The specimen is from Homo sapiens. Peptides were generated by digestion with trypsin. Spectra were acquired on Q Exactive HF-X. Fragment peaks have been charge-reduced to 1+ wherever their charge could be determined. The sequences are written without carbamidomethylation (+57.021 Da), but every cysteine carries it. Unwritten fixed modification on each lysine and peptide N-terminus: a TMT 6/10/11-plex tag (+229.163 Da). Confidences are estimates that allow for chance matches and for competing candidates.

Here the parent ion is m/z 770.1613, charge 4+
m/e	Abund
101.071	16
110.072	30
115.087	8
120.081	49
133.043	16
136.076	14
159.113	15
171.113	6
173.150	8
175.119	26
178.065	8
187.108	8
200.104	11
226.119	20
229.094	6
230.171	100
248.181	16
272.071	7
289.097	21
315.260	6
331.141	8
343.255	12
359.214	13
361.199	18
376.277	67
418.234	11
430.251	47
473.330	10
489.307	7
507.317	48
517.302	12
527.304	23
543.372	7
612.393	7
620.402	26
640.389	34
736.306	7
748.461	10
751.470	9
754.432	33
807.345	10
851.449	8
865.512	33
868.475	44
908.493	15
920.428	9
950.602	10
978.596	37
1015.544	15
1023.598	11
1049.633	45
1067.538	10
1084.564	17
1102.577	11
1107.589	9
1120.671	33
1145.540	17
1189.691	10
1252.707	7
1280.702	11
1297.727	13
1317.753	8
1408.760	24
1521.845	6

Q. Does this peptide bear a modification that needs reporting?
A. No.

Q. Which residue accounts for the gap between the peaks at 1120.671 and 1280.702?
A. The gap equals 160.031 and corresponds to cysteine (C) with carbamidomethylation, which has a residue mass of 160.031.

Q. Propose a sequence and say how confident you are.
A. TVLHANLAACQLLLGQPQLAAQSCDR
How sure: 99%

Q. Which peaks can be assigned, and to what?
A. 101.071: Imm-Q | 110.072: Imm-H | 133.043: Imm-C(cam) | 175.119: y1 | 230.171: whole tag | 543.372: b3 | 736.306: y6 | 751.470: b5 | 807.345: y7 | 865.512: b6 | 920.428: y8 | 950.602: a7 | 978.596: b7 | 1049.633: b8 | 1120.671: b9 | 1145.540: y10 | 1252.707: a10 | 1280.702: b10 | 1408.760: b11 | 1521.845: b12

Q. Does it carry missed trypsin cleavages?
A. No site was missed.

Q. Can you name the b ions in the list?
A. b3, b5, b6, b7, b8, b9, b10, b11 and b12.

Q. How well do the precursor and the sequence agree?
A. With a calculated m/z of 770.1601, the error comes to +1.6 ppm.

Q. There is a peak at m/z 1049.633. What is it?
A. m/z 1049.633 is labelled b8, which refers to the first 8 residues (TVLHANLA), charge 1+.